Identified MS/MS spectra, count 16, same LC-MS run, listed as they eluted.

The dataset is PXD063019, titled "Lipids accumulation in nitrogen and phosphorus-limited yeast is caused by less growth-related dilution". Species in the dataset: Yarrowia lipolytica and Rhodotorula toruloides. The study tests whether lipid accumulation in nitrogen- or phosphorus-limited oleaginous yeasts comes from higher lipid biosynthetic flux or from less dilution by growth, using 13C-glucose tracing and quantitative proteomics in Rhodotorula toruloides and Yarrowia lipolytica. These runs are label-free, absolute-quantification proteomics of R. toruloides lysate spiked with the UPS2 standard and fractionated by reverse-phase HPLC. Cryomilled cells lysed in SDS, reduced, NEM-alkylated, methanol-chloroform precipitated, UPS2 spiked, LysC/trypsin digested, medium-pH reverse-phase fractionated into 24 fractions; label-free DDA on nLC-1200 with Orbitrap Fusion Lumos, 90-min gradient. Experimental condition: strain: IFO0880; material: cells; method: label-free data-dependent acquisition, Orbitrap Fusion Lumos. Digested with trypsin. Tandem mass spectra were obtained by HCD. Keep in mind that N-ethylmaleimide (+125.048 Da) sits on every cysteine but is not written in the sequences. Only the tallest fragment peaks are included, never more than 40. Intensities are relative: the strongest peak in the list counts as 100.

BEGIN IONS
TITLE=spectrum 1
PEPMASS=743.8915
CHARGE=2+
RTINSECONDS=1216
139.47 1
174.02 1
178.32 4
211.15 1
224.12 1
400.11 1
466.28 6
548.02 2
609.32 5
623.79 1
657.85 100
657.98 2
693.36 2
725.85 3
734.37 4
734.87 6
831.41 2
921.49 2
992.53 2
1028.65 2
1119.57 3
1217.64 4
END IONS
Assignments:
mz,ion
466.28,y4
609.32,y11^2+
657.85,y12^2+
921.49,y8
992.53,y9
1217.64,y11
Best match: ATPPQAQQQAPPPR [0.90]
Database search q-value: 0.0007 | Residues the ladder does not order: A1-T2, P4-Q5, Q7-A10, P11-R14

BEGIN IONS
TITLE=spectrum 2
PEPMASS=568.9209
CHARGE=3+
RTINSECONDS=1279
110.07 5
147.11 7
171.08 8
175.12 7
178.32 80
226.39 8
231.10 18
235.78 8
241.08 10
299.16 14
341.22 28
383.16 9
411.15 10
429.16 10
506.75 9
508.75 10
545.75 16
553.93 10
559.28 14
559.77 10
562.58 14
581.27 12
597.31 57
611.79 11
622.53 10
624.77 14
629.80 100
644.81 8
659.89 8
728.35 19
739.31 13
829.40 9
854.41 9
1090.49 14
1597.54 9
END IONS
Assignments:
mz,ion
110.07,imm H
175.12,y1
231.10,a2
241.08,b2-H2O
299.16,y5^2+
429.16,b4-H2O
545.75,y10^2+
581.27,y11^2+
597.31,y5
629.80,y12^2+
728.35,y6
829.40,y7
1090.49,y10
Best match: EESTPASSSTMPTSHR [0.90]
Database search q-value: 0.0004 | Residues the ladder does not order: E1-T4, P12-H15

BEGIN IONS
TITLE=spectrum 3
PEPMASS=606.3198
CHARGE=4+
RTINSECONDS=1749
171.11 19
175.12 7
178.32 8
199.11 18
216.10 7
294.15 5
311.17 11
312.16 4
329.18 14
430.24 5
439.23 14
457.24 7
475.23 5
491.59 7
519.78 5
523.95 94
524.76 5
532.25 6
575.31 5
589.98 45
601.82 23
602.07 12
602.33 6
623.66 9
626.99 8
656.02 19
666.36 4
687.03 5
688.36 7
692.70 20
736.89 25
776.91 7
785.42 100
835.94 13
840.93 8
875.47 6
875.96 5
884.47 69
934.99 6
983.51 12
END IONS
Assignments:
mz,ion
171.11,internal-PT-CO
175.12,y1
199.11,internal-PT
216.10,b2
311.17,b3-H2O
312.16,b3-NH3
329.18,b3
430.24,y4
439.23,b4-H2O
457.24,b4
491.59,y14^3+
523.95,y15^3+
575.31,internal-PRPSH
589.98,y17^3+
601.82,p-H2O^4+
602.07,p-NH3^4+
602.33,y6
623.66,y18^3+
656.02,y19^3+
688.36,y13^2+
736.89,y14^2+
776.91,y15-NH3^2+
785.42,y15^2+
835.94,y16^2+
875.96,y17-NH3^2+
884.47,y17^2+
934.99,y18^2+
983.51,y19^2+
Best match: QSLQPTPTPPPRPSHAQTAPSAR [0.99]
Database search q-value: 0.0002 | Protein's organism: Rhodotorula toruloides | Residues the ladder does not order: Q1-S2, P11-Q17, T18-A19, P20-A22

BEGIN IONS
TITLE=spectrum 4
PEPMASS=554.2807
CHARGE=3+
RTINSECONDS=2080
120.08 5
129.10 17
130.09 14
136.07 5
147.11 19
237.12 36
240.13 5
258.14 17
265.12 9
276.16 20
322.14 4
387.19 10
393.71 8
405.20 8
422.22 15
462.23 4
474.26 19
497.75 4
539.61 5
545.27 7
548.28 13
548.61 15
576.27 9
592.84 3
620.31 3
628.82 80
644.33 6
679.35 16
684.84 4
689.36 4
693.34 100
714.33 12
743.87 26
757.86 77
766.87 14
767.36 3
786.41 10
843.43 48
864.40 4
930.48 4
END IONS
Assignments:
mz,ion
120.08,imm F
129.10,y1-H2O
130.09,y1-NH3
147.11,y1
258.14,y2-H2O
276.16,y2
387.19,y3-H2O
405.20,y3
474.26,b8^2+
548.28,p-H2O^3+
548.61,p-NH3^3+
620.31,b11-NH3^2+
628.82,b11^2+
644.33,b6
684.84,b12-NH3^2+
693.34,b12^2+
714.33,y6
743.87,y13-H2O^2+
757.86,b13^2+
930.48,b8-NH3
Best match: RDVTTAFRPPDEEK [0.90]
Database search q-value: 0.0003 | Residues the ladder does not order: R1-A6, F7-R8, P9-D11

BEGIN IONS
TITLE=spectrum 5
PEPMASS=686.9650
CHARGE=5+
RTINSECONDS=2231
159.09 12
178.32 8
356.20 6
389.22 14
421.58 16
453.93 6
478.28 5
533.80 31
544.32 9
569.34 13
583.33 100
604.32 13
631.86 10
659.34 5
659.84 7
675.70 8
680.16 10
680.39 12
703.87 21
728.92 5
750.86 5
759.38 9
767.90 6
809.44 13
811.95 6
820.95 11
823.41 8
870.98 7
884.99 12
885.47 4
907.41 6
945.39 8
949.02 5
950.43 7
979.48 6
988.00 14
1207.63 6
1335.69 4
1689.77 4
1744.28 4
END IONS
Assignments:
mz,ion
356.20,b9^3+
389.22,b10^3+
421.58,b11^3+
453.93,b12^3+
533.80,b9^2+
544.32,y5
583.33,b10^2+
604.32,y11^2+
631.86,b11^2+
659.84,y12-NH3^2+
675.70,b18^3+
680.39,b12^2+
703.87,y13^2+
728.92,b13^2+
759.38,y14-NH3^2+
767.90,y14^2+
809.44,y7
811.95,b15-H2O^2+
820.95,b15^2+
823.41,y15-NH3^2+
884.99,b16^2+
949.02,b17^2+
979.48,y18-NH3^2+
988.00,y18^2+
1207.63,y11
1335.69,y12
Best match: RLVRPGMQQVPPPPSQQQAQGQNVQHGLAQR [0.90]
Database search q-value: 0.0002 | Protein's organism: Rhodotorula toruloides | Residues the ladder does not order: R1-Q9, P14-S15, G21-V24, Q25-H26, G27-R31

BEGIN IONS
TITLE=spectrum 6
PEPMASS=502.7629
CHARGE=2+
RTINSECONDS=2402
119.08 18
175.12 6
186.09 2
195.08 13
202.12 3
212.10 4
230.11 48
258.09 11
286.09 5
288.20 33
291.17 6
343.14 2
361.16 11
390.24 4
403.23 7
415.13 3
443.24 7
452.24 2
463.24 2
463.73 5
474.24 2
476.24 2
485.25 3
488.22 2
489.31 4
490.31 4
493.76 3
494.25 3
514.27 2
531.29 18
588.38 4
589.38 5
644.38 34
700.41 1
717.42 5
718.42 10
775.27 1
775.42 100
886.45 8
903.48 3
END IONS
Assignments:
mz,ion
175.12,y1
202.12,a2
212.10,b2-H2O
230.11,b2
288.20,y2
343.14,b3-H2O
361.16,b3
403.23,y3
443.24,y7-H2O^2+
452.24,y7^2+
474.24,b4
488.22,internal-MLQD
493.76,p-H2O^2+
494.25,p-NH3^2+
514.27,y4-NH3
531.29,y4
644.38,y5
775.42,y6
886.45,y7-NH3
903.48,y7
Best match: TQMLQDIR [0.99]
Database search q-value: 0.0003 | Protein's organism: Rhodotorula toruloides | Residues the ladder does not order: none
Apparently also in the isolation window: GCEVVVSGK (2+, m/z 501.75): b2 286.09, y3 291.17, y4 390.24, b3 415.13, y5 489.31, y6 588.38, y7 717.42

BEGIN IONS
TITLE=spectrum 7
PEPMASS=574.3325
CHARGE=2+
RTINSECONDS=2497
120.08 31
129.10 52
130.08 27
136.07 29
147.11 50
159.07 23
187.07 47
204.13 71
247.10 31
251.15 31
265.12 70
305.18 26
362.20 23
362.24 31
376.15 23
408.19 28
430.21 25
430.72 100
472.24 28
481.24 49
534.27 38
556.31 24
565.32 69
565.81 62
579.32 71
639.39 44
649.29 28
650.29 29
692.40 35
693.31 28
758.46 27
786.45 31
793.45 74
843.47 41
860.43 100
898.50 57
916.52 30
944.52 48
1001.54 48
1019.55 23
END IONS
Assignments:
mz,ion
120.08,imm F
129.10,y1-H2O
130.08,y1-NH3
147.11,y1
204.13,y2
305.18,y3
362.20,y4
565.32,p-H2O^2+
565.81,p-NH3^2+
639.39,b7
758.46,a8
786.45,b8
843.47,b9
916.52,a10
944.52,b10
1001.54,b11
Best match: RALLAGGFGTGK [0.90]
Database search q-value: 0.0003 | Residues the ladder does not order: R1-G7

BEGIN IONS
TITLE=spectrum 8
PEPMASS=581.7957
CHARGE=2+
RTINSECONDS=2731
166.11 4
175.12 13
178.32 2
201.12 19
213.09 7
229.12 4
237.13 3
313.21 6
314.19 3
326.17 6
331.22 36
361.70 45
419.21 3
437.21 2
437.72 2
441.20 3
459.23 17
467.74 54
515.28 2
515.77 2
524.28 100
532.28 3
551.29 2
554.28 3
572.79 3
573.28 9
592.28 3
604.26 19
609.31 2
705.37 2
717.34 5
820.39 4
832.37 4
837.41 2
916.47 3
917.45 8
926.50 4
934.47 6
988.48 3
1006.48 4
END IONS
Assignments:
mz,ion
175.12,y1
201.12,a2
213.09,internal-PD
229.12,b2
313.21,y2-H2O
314.19,y2-NH3
326.17,b3
331.22,y2
361.70,y5^2+
419.21,y6^2+
441.20,b4
459.23,y7-NH3^2+
467.74,y7^2+
515.28,y8-H2O^2+
515.77,y8-NH3^2+
524.28,y8^2+
554.28,b5
572.79,p-H2O^2+
573.28,p-NH3^2+
592.28,y4-NH3
604.26,internal-PDLYD
609.31,y4
705.37,y5-NH3
717.34,b6
820.39,y6-NH3
832.37,b7
837.41,y6
916.47,y7-H2O
917.45,y7-NH3
934.47,y7
988.48,b8
Best match: DLPDLYDRR [0.99]
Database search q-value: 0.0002 | Residues the ladder does not order: none

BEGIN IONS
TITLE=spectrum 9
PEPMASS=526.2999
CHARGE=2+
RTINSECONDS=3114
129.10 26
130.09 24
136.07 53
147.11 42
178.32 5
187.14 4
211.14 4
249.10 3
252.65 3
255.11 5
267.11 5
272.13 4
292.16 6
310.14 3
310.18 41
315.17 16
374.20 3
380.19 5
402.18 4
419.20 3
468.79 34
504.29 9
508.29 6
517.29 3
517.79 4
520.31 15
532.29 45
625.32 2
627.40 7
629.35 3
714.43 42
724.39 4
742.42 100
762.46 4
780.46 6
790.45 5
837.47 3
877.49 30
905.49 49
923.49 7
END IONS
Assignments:
mz,ion
129.10,y1-H2O
130.09,y1-NH3
136.07,imm Y
147.11,y1
211.14,internal-LP
255.11,b2-NH3
272.13,b2
292.16,y2-H2O
310.18,y2
315.17,b5^2+
374.20,internal-PLY
402.18,b3-NH3
419.20,b3
468.79,y7^2+
504.29,a4
517.29,p-H2O^2+
517.79,p-NH3^2+
520.31,y4
532.29,b4
714.43,a6
742.42,b6
780.46,y6
877.49,a7
905.49,b7
Best match: DRFLPLYK [0.99]
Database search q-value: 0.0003 | Residues the ladder does not order: none

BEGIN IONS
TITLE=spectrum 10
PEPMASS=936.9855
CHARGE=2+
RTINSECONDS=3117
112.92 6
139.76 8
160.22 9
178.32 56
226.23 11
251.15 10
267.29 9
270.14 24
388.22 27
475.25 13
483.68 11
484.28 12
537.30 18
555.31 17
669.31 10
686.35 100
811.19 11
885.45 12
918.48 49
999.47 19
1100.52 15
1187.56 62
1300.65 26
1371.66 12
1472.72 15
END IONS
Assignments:
mz,ion
270.14,b3-H2O
388.22,y4
475.25,y5
484.28,b5-H2O
555.31,b6-H2O
669.31,y7-NH3
686.35,y7
885.45,y9
999.47,y10
1100.52,y11
1187.56,y12
1300.65,y13
1371.66,y14
1472.72,y15
Best match: STVLTALSTNAQPNSPSGK [0.99]
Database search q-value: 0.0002 | Residues the ladder does not order: S1-L4, A11-Q12, P13-N14, P16-K19

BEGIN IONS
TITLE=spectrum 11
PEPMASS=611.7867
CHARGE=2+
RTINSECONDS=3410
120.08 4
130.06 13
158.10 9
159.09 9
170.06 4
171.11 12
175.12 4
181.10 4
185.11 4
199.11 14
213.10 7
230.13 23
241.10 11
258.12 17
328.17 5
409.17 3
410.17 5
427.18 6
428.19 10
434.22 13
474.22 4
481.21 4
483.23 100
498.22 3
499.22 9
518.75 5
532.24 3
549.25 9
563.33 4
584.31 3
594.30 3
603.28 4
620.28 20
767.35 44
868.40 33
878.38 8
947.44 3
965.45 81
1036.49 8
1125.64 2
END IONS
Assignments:
mz,ion
120.08,imm F
159.09,imm W
171.11,internal-PT-CO
175.12,y1
181.10,internal-PT-H2O
199.11,internal-PT
230.13,a2
258.12,b2
434.22,y3
474.22,y8-H2O^2+
483.23,y8^2+
518.75,y9^2+
532.24,internal-PTFAD
549.25,y4
603.28,p-NH3^2+
620.28,y5
767.35,y6
868.40,y7
947.44,y8-H2O
965.45,y8
1036.49,y9
Best match: WAPTFADQMR [0.99]
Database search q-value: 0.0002 | Protein's organism: Rhodotorula toruloides | Residues the ladder does not order: Q8-M9

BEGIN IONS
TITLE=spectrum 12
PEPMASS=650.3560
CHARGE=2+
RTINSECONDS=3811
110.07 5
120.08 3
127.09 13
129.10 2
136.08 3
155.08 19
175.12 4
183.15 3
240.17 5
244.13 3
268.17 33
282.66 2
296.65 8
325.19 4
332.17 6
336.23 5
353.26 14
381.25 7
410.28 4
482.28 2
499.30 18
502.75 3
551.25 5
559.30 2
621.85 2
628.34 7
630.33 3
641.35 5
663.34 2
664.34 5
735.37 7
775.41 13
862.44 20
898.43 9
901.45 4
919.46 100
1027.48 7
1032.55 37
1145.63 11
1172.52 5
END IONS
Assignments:
mz,ion
120.08,imm F
127.09,a2
155.08,b2
175.12,y1
240.17,a3
268.17,b3
325.19,internal-PVQ
353.26,a4
381.25,b4
482.28,y4-NH3
499.30,y4
621.85,y11^2+
628.34,y5
641.35,p-H2O^2+
775.41,y6
862.44,y7
901.45,y8-H2O
919.46,y8
1032.55,y9
1145.63,y10
Best match: GPLLGSFEPVQR [0.99]
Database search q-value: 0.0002 | Residues the ladder does not order: P9-Q11
Apparently also in the isolation window: HGLFHAICANEAWTPR (3+, m/z 649.98): y4 559.30, y5 630.33, b6 663.34, y9 1172.52

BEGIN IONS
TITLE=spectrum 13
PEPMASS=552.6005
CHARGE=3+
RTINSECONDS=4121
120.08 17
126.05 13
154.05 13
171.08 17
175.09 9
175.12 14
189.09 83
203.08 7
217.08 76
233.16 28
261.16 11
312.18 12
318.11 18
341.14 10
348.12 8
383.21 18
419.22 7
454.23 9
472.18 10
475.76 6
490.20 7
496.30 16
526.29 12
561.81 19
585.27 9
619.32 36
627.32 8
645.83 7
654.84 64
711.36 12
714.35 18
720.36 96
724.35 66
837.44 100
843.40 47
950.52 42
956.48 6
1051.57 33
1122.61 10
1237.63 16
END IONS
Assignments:
mz,ion
175.09,internal-MA-CO
175.12,y1
189.09,a2
203.08,internal-MA
217.08,b2
312.18,y2
318.11,internal-MAD
348.12,b3
383.21,y3
419.22,y6^2+
475.76,y7^2+
496.30,y4
526.29,y8^2+
561.81,y9^2+
619.32,y10^2+
645.83,y11-H2O^2+
654.84,y11^2+
711.36,y12-H2O^2+
720.36,y12^2+
724.35,y5
837.44,y6
950.52,y7
1051.57,y8
1122.61,y9
1237.63,y10
Best match: SEMADATILCIAHR [0.99]
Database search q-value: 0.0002 | Residues the ladder does not order: S1-E2

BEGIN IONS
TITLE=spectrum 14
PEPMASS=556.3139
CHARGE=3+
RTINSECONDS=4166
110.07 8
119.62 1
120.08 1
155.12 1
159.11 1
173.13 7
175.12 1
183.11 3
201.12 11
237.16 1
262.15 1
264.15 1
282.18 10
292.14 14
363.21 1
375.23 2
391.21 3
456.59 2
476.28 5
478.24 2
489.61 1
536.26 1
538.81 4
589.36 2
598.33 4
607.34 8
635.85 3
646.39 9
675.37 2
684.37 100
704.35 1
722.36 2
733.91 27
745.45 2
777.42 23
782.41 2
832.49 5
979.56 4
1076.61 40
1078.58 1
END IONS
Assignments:
mz,ion
110.07,imm H
120.08,imm F
173.13,a2
175.12,y1
183.11,b2-H2O
201.12,b2
262.15,y2
282.18,b3-H2O
292.14,internal-PGH
375.23,y3
391.21,internal-VPGH
456.59,y13^3+
476.28,y4
489.61,y14^3+
536.26,internal-PGHPF
538.81,y10^2+
589.36,y5
598.33,y11-H2O^2+
607.34,y11^2+
635.85,y12^2+
646.39,y6
675.37,y13-H2O^2+
684.37,y13^2+
733.91,y14^2+
745.45,y7
777.42,y15^2+
832.49,y8
979.56,y9
1076.61,y10
Best match: LSVPGHPFSVGLTLSR [0.99]
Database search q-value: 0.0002 | Residues the ladder does not order: none

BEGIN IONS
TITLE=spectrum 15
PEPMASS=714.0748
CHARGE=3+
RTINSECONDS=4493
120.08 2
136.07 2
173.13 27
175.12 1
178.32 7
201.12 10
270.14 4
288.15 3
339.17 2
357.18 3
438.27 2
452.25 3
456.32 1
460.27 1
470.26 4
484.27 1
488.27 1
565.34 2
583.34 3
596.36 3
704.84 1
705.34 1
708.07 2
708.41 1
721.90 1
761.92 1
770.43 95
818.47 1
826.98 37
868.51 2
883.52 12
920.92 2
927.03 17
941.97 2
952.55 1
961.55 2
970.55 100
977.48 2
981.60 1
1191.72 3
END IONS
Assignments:
mz,ion
136.07,imm Y
173.13,a2
175.12,y1
201.12,b2
270.14,b3-H2O
288.15,b3
357.18,b4-H2O
460.27,a5
470.26,b5-H2O
488.27,b5
583.34,b6-H2O
708.07,p-H2O^3+
761.92,y14-NH3^2+
770.43,y14^2+
818.47,y15-NH3^2+
826.98,y15^2+
883.52,y16^2+
927.03,y17^2+
961.55,y18-H2O^2+
970.55,y18^2+
Best match: TVSSLLPSTVGYRPLPSLPR [0.90]
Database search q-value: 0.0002 | Protein's organism: Rhodotorula toruloides | Residues the ladder does not order: T1-V2, P7-P19

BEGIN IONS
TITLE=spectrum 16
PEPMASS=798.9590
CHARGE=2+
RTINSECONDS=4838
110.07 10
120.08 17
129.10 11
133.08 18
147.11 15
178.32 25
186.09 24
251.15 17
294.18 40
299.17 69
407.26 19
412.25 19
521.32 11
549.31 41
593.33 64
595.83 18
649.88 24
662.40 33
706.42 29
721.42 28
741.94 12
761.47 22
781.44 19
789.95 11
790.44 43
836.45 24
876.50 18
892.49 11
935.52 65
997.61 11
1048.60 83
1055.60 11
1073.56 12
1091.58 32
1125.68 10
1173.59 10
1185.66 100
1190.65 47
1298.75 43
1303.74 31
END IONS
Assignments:
mz,ion
110.07,imm H
120.08,imm F
129.10,y1-H2O
147.11,y1
186.09,b2
251.15,internal-LH
294.18,y2
299.17,b3
407.26,y3
412.25,b4
521.32,a5
549.31,b5
593.33,y10^2+
595.83,b11^2+
649.88,y11^2+
662.40,b6
706.42,y12^2+
721.42,y6
741.94,y13^2+
761.47,b7
789.95,p-H2O^2+
790.44,p-NH3^2+
836.45,y7
876.50,b8
935.52,y8
1048.60,y9
1073.56,b10-H2O
1091.58,b10
1185.66,y10
1190.65,b11
1298.75,y11
1303.74,b12
Best match: NALLHLVDSQVLFK [0.99]
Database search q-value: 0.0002 | Residues the ladder does not order: S9-Q10